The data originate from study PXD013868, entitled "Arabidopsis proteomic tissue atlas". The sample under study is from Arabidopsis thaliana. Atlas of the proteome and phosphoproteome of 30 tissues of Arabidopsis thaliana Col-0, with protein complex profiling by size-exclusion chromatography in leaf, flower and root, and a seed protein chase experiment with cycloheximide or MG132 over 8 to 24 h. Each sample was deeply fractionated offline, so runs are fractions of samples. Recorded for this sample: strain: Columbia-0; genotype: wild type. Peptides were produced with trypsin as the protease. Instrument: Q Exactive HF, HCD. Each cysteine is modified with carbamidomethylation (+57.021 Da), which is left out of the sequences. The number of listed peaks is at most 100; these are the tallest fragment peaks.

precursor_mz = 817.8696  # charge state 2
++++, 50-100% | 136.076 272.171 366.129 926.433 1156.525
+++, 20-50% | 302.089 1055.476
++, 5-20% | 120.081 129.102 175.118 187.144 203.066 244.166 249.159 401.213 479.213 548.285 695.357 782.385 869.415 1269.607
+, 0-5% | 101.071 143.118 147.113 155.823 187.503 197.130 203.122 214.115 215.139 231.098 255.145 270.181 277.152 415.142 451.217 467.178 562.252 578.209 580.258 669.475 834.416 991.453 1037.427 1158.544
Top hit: SDYITEGSSFFEPR
Est. probability: 0.99
Other contenders: none in contention
Modified residues: none
Precursor error: -0.8 ppm
Intensity explained: 84%
Measured neutral mass: 1633.725 Da
Residues whose order the peaks leave open: S1-D2, S9-F10
Fragment matches: immonium F 120.081; immonium Y 136.076; y1+ 175.118; internal-IT-CO 187.144; internal-IT-H2O 197.130; b2+ 203.066; internal-IT 215.139; internal-TE 231.098; internal-YI-CO 249.159; y2-NH3+ 255.145; y2+ 272.171; internal-YI 277.152; b3+ 366.129; y3+ 401.213; a4+ 451.217; b4+ 479.213; y4+ 548.285; b5-H2O+ 562.252; b5+ 580.258; y6+ 782.385; y7+ 869.415; y8+ 926.433; y9+ 1055.476; y10+ 1156.525; y11+ 1269.607